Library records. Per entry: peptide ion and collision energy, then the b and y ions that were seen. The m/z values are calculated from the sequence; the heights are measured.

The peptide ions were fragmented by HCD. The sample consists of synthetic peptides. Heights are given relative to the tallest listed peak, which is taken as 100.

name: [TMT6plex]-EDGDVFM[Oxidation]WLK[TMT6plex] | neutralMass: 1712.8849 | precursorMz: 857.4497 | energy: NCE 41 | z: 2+
Ion m/z,rel. int.,Annotation
359.213,15.00,b1
376.276,38.99,y1
474.240,38.99,b2
489.360,22.00,y2
531.261,5.00,b3
646.288,100.00,b4
675.439,15.00,y3
745.357,33.01,b5
892.425,29.00,b6
1039.460,2.00,b7
END

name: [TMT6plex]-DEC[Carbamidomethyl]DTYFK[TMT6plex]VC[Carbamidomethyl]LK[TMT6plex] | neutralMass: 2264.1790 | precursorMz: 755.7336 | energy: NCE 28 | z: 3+
Ion m/z,rel. int.,Annotation
345.197,17.00,b1
376.276,21.00,y1
474.240,11.00,b2
489.360,9.00,y2
553.362,15.00,y5^2
626.896,14.00,y6^2
634.270,2.00,b3
649.390,25.00,y3
708.428,8.00,y7^2
748.459,21.00,y4
749.297,50.98,b4
758.952,100.00,y8^2
759.371,21.00,b8^2
808.905,31.01,b9^2
816.465,6.00,y9^2
888.920,13.00,b10^2
896.481,11.00,y10^2
945.463,11.00,b11^2
961.002,14.00,y11^2
1013.408,5.00,b6
END

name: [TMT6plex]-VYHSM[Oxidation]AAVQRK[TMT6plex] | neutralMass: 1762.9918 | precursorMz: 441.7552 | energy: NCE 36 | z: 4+
Ion m/z,rel. int.,Annotation
315.184,28.56,b3^2
330.721,1.10,y3^2
358.700,7.69,b4^2
376.276,14.28,y1
380.256,1.10,y4^2
415.774,7.69,y5^2
424.906,6.59,y9^3
432.218,3.30,b5^2
451.293,26.37,y6^2
463.582,1.10,b10^3
467.736,5.49,b6^2
492.302,100.00,b2
503.255,5.49,b7^2
524.810,5.49,y7^2
552.789,2.20,b8^2
568.326,14.28,y8^2
629.361,1.10,b3
636.856,2.20,y9^2
END

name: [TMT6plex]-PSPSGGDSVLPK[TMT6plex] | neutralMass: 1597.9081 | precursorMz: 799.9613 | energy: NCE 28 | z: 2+
Ion m/z,rel. int.,Annotation
327.223,1.00,b1
376.276,11.00,y1
414.255,27.00,b2
473.328,100.00,y2
586.413,18.01,y3
593.337,1.00,y10^2
598.340,4.00,b4
655.361,3.00,b5
685.481,2.00,y4
712.383,3.00,b6
772.513,18.01,y5
827.410,32.01,b7
887.540,2.00,y6
914.442,17.00,b8
944.561,2.00,y7
1001.583,3.00,y8
1013.510,33.01,b9
1088.615,2.00,y9
1126.594,39.99,b10
1185.668,13.00,y10
1272.700,4.00,y11
END

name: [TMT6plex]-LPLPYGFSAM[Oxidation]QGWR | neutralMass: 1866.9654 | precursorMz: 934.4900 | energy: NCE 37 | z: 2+
Ion m/z,rel. int.,Annotation
175.119,10.00,y1
343.254,100.00,b1
361.198,2.00,y2
418.220,5.00,y3
440.307,18.99,b2
546.278,6.00,y4
553.391,28.00,b3
658.298,4.00,y11^2
764.351,1.00,y6
813.507,4.00,b5
851.383,2.00,y7
870.529,4.00,b6
998.451,1.00,y8
1017.597,2.00,b7
1055.473,4.00,y9
1104.629,2.00,b8
1175.666,2.00,b9
1218.536,2.00,y10
1315.589,5.00,y11
1525.726,5.00,y13
END

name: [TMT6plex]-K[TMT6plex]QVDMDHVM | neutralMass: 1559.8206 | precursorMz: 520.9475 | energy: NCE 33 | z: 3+
Ion m/z,rel. int.,Annotation
150.058,3.00,y1
249.127,4.00,y2
407.781,1.00,b3^2
465.295,12.00,b4^2
530.815,3.00,b5^2
588.328,100.00,b6^2
656.858,24.00,b7^2
1175.649,2.00,b6
END

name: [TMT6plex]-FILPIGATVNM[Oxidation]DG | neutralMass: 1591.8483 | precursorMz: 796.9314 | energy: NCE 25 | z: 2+
Ion m/z,rel. int.,Annotation
338.102,37.99,y3
452.145,100.00,y4
490.323,18.99,b2
603.407,85.01,b3
652.261,9.00,y6
780.319,17.00,y8
813.544,50.00,b5
870.565,16.00,b6
941.602,37.99,b7
990.456,16.00,y10
1042.650,39.99,b8
1141.718,49.00,b9
1255.761,12.00,b10
END

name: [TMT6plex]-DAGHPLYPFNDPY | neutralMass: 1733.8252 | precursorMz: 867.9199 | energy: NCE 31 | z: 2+
Ion m/z,rel. int.,Annotation
279.134,58.98,y2
345.197,5.00,b1
394.161,9.00,y3
410.729,32.01,b6^2
416.234,3.00,b2
473.256,11.00,b3
492.261,49.00,b7^2
508.204,2.00,y4
540.787,2.00,b8^2
610.315,100.00,b4
614.322,7.00,b9^2
671.343,10.00,b10^2
707.367,8.00,b5
728.857,54.00,b11^2
752.325,43.99,y6
777.383,4.00,b12^2
820.451,47.00,b6
915.388,13.00,y7
983.515,95.02,b7
1125.525,5.00,y9
1227.636,5.00,b9
1341.679,6.00,b10
1456.706,13.00,b11
END

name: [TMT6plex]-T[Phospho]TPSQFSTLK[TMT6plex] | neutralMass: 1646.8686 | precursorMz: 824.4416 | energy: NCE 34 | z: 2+
Ion m/z,rel. int.,Annotation
376.276,100.00,y1
411.184,64.99,b1
489.360,37.01,y2
512.232,17.00,b2
568.829,8.00,y8^2
590.407,27.00,y3
677.440,47.00,y4
952.567,9.00,y6
1039.599,11.00,y7
1136.651,77.98,y8
1237.699,34.01,y9
END

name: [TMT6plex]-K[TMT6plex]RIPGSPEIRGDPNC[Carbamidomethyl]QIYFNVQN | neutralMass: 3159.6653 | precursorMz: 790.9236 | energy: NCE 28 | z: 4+
Ion m/z,rel. int.,Annotation
133.061,4.00,y1
261.119,17.00,y2
360.188,4.00,y3
474.231,2.00,y4
589.021,13.00,b12^3
659.386,5.00,b14^3
662.411,4.00,b8^2
712.730,4.00,b15^3
755.416,31.01,b16^3
793.111,95.02,b17^3
847.465,79.00,b18^3
883.028,14.00,b12^2
896.488,42.99,b19^3
934.502,100.00,b20^3
967.525,45.00,b21^3
1010.211,3.00,b22^3
1189.162,1.00,b17^2
1270.694,1.00,b18^2
1401.250,2.00,b20^2
END